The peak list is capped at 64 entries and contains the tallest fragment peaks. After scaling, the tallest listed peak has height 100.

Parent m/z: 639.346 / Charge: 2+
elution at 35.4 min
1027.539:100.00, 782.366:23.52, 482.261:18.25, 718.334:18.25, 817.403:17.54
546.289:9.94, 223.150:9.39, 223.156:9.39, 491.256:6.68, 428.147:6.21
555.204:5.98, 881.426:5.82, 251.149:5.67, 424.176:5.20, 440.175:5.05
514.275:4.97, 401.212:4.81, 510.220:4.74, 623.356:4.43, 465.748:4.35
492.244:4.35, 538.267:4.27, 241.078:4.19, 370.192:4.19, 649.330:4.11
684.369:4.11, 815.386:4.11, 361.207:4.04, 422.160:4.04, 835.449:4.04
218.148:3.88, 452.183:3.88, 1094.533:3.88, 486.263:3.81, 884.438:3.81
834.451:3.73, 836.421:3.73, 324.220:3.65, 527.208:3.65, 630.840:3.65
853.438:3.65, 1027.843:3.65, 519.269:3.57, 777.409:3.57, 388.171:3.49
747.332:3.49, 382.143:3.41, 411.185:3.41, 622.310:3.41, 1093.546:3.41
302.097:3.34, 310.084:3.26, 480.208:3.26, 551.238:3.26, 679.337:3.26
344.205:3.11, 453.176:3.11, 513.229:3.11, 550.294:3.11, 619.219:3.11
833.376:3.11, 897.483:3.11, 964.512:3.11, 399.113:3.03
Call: HLPLVGDNADVK (confidence 99%)
Chemical formula: C56H92N16O18; Share of listed intensity explained: 45%; Backbone bonds with an ion: 6 of 11; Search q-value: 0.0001; Observed mass: 1276.677 Da
Ion assignments:
223.156 → a2
251.149 → b2
361.207 → y3
465.748 → y9 2+
482.261 → int PLVGD
514.275 → y10 2+
546.289 → y5
718.334 → y7
817.403 → y8
1027.539 → y10

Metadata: Enzyme used for proteolysis: trypsin. Acquisition was done on timsTOF Pro.